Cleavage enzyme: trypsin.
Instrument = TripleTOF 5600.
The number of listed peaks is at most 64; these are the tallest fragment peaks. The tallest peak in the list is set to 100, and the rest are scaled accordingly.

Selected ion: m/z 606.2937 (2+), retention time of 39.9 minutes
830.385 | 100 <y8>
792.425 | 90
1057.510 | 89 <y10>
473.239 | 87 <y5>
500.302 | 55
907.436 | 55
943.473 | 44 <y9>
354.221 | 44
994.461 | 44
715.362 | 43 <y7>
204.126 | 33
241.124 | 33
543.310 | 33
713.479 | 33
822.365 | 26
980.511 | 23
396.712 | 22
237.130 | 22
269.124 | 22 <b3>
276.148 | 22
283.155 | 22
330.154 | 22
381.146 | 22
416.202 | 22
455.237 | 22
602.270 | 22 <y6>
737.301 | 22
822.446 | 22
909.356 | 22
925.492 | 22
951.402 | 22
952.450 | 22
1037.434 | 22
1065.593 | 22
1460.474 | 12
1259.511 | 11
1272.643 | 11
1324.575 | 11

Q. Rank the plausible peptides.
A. GPNLDIEGPDGK (confidence 0.90)